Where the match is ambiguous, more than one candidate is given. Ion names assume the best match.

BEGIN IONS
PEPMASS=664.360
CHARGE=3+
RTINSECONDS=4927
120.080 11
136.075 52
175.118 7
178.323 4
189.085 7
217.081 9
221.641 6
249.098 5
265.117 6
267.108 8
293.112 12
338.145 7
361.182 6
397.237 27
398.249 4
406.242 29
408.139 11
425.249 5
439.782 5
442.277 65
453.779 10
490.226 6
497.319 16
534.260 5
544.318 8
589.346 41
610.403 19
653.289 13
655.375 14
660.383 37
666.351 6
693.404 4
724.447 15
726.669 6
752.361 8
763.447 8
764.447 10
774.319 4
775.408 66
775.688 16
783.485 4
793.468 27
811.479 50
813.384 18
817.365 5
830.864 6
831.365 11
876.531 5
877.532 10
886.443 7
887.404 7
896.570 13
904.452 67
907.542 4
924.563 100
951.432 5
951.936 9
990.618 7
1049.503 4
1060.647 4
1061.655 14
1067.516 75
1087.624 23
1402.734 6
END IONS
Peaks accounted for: 175.118: y1 +R, 442.277: y4 +PGL, 221.641: y4++, 589.346: y5 +F, 660.383: y6 +A, 775.408: y7 +D, 904.452: y8 +E, 1067.516: y9 +Y, 534.260: y9++, 398.249: b3 +RLQ, 497.319: b4 +V, 610.403: b5 +L, 724.447: b6 +N, 811.479: b7 +S, 406.242: b7++, 924.563: b8 +L, 1087.624: b9 +Y, 544.318: b9++, 666.351: b11++ +ED, 1402.734: b12 +A, 425.249: y4-NH3, 886.443: y8-H2O, 1049.503: y9-H2O, 793.468: b7-H2O, 397.237: b7-H2O++, 907.542: b8-NH3, 453.779: b8-H2O++, 783.485: a7, 896.570: a8, 265.117: int(YE-CO), 293.112: int(YE), 408.139: int(YED), 120.080: immonium F, 136.075: immonium Y
Rank 1: RLQVLNSLYEDAFPGLR
Probability: 0.99
PTMs: none
Calculated mass: 1990.0636 Da
Cleavages seen: 12 of 16
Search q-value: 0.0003
Precursor neutral mass: 1990.058 Da
Order taken from the database: R1-Q3, P14-L16

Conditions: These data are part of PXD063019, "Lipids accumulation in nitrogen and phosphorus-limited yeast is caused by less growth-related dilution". The study's record names Yarrowia lipolytica and Rhodotorula toruloides. Sample conditions: strain: IFO0880; material: cells; method: label-free data-dependent acquisition, Orbitrap Fusion Lumos. Enzyme: trypsin. The fragments were produced by HCD.